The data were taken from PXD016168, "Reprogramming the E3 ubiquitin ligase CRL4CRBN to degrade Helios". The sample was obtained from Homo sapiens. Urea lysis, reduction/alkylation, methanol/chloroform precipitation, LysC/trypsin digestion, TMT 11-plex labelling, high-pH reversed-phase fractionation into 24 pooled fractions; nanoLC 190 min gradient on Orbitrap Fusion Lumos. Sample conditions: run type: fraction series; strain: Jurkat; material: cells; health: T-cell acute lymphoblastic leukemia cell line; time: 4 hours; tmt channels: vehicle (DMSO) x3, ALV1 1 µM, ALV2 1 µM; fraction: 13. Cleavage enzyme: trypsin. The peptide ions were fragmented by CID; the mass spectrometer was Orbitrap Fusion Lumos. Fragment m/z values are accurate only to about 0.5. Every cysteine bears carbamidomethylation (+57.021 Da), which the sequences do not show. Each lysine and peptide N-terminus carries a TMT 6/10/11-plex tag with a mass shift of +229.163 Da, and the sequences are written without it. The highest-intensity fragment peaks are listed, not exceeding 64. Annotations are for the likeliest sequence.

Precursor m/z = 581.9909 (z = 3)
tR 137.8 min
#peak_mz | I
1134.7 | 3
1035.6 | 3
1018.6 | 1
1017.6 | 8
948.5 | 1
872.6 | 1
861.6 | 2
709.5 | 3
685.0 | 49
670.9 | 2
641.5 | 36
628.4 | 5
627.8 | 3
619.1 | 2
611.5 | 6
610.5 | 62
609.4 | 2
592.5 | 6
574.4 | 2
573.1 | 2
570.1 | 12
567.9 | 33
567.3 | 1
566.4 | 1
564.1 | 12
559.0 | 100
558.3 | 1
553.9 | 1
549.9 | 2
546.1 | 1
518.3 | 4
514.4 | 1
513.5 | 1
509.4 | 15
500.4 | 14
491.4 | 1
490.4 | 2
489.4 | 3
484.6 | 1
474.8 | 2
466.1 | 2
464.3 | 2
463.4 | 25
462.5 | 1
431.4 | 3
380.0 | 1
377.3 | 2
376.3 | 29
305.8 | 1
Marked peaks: {"376.3": "y1+", "377.3": "y1+ M+1", "431.4": "b5++", "463.4": "y2+", "464.3": "y2+ M+1", "474.8": "b6++", "509.4": "b7-H2O++", "518.3": "b7++", "559.0": "b8-H2O++", "567.9": "b8++", "592.5": "y3-H2O+", "610.5": "y3+", "611.5": "y3+ M+1", "641.5": "b9++", "685.0": "b10++", "709.5": "y4+", "861.6": "b5+", "948.5": "b6+", "1017.6": "b7-H2O+", "1018.6": "b7-H2O+ M+1", "1035.6": "b7+", "1134.7": "b8+"}
Top hit: IPYEESSVFSK (99%)
Mods: only the fixed ones; Chemical formula: C75[13C]8H128N14[15N]2O24; Theoretical neutral mass: 1742.9496 Da; Precursor error: +0.7 ppm; Organism: Homo sapiens; Measured neutral mass: 1742.951 Da; Residues whose order the peaks leave open: I1-E5